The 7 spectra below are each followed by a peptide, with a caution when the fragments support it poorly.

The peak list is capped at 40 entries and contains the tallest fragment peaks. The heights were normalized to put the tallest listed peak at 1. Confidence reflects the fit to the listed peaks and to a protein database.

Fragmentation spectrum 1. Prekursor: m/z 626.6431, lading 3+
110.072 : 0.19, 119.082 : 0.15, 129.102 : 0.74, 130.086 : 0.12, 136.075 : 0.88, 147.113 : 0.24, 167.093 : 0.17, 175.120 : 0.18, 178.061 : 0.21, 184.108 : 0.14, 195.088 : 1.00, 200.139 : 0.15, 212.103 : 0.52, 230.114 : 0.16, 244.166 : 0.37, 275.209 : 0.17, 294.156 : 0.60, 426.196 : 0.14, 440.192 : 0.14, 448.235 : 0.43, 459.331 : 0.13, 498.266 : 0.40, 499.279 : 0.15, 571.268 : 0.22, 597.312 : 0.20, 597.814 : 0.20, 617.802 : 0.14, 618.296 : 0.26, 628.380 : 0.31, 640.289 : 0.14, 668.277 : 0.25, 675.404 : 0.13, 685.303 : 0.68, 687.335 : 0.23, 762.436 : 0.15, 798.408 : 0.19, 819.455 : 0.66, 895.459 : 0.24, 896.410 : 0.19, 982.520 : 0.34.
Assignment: GHVYNNPNYGSSELAKK (confidence 99%)
Precursor error: +0.4 ppm
Matched intensity: 69%
Observed mass: 1876.907 Da
Ion assignments:
| m/z | ion |
|---|---|
| 110.07 | imm(H) |
| 129.10 | y1-H2O |
| 130.09 | y1-NH3 |
| 136.08 | imm(Y) |
| 147.11 | y1 |
| 167.09 | a2 |
| 184.11 | internal NP-CO |
| 195.09 | b2 |
| 200.14 | internal AK |
| 212.10 | internal NP |
| 275.21 | y2 |
| 294.16 | b3 |
| 440.19 | b8-NH3^2 |
| 459.33 | y4 |
| 571.27 | b5 |
| 597.31 | y11^2 |
| 597.81 | y11^2+i |
| 668.28 | b6-NH3 |
| 675.40 | y6 |
| 685.30 | b6 |
| 762.44 | y7 |
| 819.46 | y8 |
| 896.41 | b8 |
| 982.52 | y9 |

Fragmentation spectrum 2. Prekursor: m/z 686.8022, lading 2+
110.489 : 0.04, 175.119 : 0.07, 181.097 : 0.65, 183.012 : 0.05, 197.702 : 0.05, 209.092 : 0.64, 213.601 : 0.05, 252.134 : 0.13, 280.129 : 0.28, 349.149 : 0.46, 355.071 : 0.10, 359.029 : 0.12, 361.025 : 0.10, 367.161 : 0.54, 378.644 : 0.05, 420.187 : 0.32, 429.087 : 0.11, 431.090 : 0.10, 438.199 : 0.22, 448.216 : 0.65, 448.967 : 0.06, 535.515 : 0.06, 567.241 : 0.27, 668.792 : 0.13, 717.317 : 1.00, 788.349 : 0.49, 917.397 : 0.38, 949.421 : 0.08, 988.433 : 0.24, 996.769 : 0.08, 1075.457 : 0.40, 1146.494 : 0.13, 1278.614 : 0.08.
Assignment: [+42.0106]-SPASAEAPGDSGER (confidence 99%)
Precursor error: -0.3 ppm
Matched intensity: 65%
Observed mass: 1371.590 Da
Ion assignments:
| m/z | ion |
|---|---|
| 175.12 | y1 |
| 209.09 | b2-H2O |
| 280.13 | b3-H2O |
| 367.16 | b4-H2O |
| 438.20 | b5-H2O |
| 448.22 | y4 |
| 567.24 | b6-H2O |
| 717.32 | y7 |
| 788.35 | y8 |
| 917.40 | y9 |
| 988.43 | y10 |
| 1075.46 | y11 |
| 1146.49 | y12 |

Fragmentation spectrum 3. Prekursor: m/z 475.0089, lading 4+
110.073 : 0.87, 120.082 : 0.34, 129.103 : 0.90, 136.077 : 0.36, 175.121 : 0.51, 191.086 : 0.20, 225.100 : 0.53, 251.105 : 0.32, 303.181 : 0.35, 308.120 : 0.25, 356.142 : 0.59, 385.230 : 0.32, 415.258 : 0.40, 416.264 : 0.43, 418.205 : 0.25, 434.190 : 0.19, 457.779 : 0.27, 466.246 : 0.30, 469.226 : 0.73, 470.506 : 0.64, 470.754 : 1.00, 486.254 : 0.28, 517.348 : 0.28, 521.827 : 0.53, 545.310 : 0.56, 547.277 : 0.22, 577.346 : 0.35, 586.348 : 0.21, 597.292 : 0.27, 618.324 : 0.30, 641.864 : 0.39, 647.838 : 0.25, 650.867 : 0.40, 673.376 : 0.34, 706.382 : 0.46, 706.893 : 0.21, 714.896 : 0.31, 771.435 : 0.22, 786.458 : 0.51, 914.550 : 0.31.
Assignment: HSMLQEEKKLQELQR (confidence 99%)
Precursor error: +9.3 ppm
Matched intensity: 68%
Observed mass: 1896.006 Da
Ion assignments:
| m/z | ion |
|---|---|
| 110.07 | imm(H) |
| 175.12 | y1 |
| 225.10 | b2 |
| 303.18 | y2 |
| 356.14 | b3 |
| 416.26 | y3 |
| 457.78 | y7^2 |
| 469.23 | b4 |
| 470.51 | p-H2O^4 |
| 470.75 | p-NH3^4 |
| 521.83 | y8^2 |
| 545.31 | y4 |
| 547.28 | b9-H2O^2 |
| 577.35 | y9-H2O^2 |
| 586.35 | y9^2 |
| 597.29 | b5 |
| 641.86 | y10-H2O^2 |
| 650.87 | y10^2 |
| 673.38 | y5 |
| 706.38 | y11-NH3^2 |
| 714.90 | y11^2 |
| 771.44 | y12^2 |
| 786.46 | y6 |
| 914.55 | y7 |

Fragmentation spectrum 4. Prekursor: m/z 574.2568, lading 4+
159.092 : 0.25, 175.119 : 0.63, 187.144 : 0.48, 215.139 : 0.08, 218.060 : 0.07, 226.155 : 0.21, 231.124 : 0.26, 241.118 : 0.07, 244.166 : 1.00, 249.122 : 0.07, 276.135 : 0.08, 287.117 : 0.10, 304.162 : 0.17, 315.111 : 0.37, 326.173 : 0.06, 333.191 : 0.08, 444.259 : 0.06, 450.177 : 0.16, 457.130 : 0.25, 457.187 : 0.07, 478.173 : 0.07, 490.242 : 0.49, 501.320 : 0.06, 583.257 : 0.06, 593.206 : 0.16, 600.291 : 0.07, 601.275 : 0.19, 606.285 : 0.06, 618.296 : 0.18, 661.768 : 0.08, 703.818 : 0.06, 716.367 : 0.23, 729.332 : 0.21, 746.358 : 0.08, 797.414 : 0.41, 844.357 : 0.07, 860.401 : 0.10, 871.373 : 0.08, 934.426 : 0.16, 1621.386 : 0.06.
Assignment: PGC[+57.0215]YDN[+0.9840]GKHYQINQQWER (confidence 80%) / PGC[+57.0215]YDNGKHYQ[+0.9840]INQQWER (confidence 15%)
Observed mass: 2292.998 Da
Ion assignments under the best match:
| m/z | ion |
|---|---|
| 159.09 | imm(W) |
| 175.12 | y1 |
| 218.06 | internal GC[+57.0215] |
| 287.12 | a3 |
| 304.16 | y2 |
| 315.11 | b3 |
| 450.18 | a4 |
| 478.17 | b4 |
| 490.24 | y3 |
| 593.21 | b5 |
| 600.29 | y4-H2O |
| 601.28 | y4-NH3 |
| 606.29 | y14^3 |
| 618.30 | y4 |
| 729.33 | y5-NH3 |
| 746.36 | y5 |
| 860.40 | y6 |

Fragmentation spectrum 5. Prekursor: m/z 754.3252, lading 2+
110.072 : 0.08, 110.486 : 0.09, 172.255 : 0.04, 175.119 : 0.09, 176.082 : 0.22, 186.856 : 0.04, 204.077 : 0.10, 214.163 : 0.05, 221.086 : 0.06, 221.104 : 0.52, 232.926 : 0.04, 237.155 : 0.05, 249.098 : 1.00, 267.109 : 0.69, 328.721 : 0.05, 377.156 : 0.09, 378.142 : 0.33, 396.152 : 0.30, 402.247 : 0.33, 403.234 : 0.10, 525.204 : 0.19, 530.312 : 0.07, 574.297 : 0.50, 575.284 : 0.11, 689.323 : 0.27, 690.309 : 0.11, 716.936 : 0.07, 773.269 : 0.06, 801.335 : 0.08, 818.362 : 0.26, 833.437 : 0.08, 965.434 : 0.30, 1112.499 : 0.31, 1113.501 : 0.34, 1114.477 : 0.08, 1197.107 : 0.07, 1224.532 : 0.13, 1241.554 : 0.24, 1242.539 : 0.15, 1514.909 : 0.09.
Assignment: EHQ[+0.9840]FFEDGDVQR (confidence 99%)
Precursor error: -1.1 ppm
Matched intensity: 69%
Observed mass: 1506.636 Da
Ion assignments:
| m/z | ion |
|---|---|
| 110.07 | imm(H) |
| 175.12 | y1 |
| 249.10 | b2-H2O |
| 267.11 | b2 |
| 378.14 | b3-H2O |
| 396.15 | b3 |
| 402.25 | y3 |
| 525.20 | b4-H2O |
| 574.30 | y5 |
| 689.32 | y6 |
| 818.36 | y7 |
| 965.43 | y8 |
| 1112.50 | y9 |
| 1113.50 | y9+i |
| 1224.53 | y10-NH3 |
| 1241.55 | y10 |

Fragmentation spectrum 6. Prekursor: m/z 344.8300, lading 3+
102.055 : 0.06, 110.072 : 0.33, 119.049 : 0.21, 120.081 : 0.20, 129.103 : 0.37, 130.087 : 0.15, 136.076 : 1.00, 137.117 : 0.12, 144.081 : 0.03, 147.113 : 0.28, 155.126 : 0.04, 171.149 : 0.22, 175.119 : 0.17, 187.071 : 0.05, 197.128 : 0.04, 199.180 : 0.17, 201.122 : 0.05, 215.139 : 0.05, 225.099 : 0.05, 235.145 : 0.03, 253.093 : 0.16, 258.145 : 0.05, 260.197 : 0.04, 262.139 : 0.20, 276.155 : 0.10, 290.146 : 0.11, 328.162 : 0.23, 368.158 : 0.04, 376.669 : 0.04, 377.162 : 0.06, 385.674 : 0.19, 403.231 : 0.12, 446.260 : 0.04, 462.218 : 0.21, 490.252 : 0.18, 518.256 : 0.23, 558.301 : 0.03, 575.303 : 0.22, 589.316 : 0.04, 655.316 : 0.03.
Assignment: YVDHDLN[+0.9840]R (confidence 99%)
Precursor error: +0.9 ppm
Matched intensity: 46%
Observed mass: 1031.468 Da
Ion assignments:
| m/z | ion |
|---|---|
| 110.07 | imm(H) |
| 136.08 | imm(Y) |
| 175.12 | y1 |
| 225.10 | internal DH-CO |
| 235.15 | a2 |
| 253.09 | internal DH |
| 290.15 | y2 |
| 328.16 | y5^2 |
| 376.67 | y6-H2O^2 |
| 377.16 | y6-NH3^2 |
| 385.67 | y6^2 |
| 403.23 | y3 |
| 518.26 | y4 |
| 655.32 | y5 |

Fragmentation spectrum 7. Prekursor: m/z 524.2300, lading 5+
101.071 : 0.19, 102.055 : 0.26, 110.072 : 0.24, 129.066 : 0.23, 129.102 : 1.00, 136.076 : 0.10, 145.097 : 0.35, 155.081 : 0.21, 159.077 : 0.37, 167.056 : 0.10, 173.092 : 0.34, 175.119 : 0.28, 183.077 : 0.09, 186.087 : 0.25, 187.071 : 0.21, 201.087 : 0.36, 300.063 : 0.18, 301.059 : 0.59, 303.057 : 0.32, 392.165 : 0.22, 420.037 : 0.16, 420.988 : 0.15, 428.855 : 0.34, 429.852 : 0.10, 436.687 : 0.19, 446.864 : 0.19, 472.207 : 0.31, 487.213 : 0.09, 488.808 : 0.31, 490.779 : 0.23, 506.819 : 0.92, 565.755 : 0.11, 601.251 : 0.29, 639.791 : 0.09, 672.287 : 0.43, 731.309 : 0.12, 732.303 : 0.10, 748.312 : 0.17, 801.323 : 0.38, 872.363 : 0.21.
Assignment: DAGSRDEKAEAGEAGQ[+0.9840]ATAEAEC[+57.0215]HR (confidence 85%) / DAGSRDEKAEAGEAGQATAEAEC[+57.0215]HR isolated at M+1 (confidence 5%)
Precursor error: +1.1 ppm
Matched intensity: 37%
Observed mass: 2616.114 Da
Ion assignments under the best match:
| m/z | ion |
|---|---|
| 102.06 | imm(E) |
| 110.07 | imm(H) |
| 159.08 | a2 |
| 175.12 | y1 |
| 187.07 | b2 |
| 201.09 | y4^3 |
| 392.17 | y6-H2O^2 |
| 436.69 | y7^2 |
| 472.21 | y3 |
| 487.21 | y8^2 |
| 565.76 | b11^2 |
| 601.25 | y4 |
| 672.29 | y5 |
| 801.32 | y6 |
| 872.36 | y7 |

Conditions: Sample: Homo sapiens. Digestion: trypsin. The data were collected using HCD fragmentation.